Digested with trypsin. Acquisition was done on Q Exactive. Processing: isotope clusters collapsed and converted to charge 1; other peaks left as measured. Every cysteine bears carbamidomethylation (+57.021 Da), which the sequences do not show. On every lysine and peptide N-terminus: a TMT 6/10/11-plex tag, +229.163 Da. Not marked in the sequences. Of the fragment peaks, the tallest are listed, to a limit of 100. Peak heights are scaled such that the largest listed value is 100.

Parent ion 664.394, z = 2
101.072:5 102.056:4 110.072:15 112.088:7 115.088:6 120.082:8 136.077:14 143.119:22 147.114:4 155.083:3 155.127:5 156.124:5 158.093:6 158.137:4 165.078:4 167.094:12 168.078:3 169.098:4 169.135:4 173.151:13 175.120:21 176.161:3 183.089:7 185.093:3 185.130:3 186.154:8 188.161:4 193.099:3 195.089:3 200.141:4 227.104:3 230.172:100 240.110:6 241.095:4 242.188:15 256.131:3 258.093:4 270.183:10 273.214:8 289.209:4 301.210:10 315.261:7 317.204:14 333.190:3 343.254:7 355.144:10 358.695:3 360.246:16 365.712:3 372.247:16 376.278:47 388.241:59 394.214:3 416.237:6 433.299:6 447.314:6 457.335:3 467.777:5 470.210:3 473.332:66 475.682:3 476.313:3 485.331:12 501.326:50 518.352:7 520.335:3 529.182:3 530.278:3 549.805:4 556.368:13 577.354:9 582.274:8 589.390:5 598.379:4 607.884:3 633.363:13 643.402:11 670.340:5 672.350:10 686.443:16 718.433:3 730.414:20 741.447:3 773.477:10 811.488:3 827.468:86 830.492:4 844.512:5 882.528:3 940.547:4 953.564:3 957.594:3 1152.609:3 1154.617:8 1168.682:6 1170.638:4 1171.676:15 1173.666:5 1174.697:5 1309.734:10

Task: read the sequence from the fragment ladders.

Precursor neutral mass is 1326.773 Da (m/z 664.394, charge state 2+).

y series from the C-terminal end, starting value H2O + H+ (19.018):
y1 376.278: +357.260 = K(+229.16)
y2 473.332: +97.054 = P
y3 633.363: +160.031 = C(+57.02)
y4 730.414: +97.051 = P
y5 827.468: +97.054 = P
y6 940.547: +113.079 = L/I
Step from the last y ion to MH+: 387.23 = a gap, perhaps A + S, or G + T, after taking off the terminal +229.16

b series read N-terminus first; origin at a proton (1.007):
b1 317.204: +316.197 = S with the terminal +229.16
b2 388.241: +71.037 = A
b3 501.326: +113.085 = L/I
b4 598.379: +97.053 = P

Record: peptide SALPPCPK, matched; mass 1326.774 Da, calculated. The ladders do not distinguish L from I.

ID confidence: firm
Annotation: cleaved tag (230.172); a1 (289.209); b1 (317.204); internal PPC (355.144); a2 (360.246); y4^2 (365.712); y1 (376.278); b2 (388.241); y2 (473.332); b3 (501.326); b4 (598.379); y3 (633.363); y4 (730.414); y5 (827.468); y6 (940.547)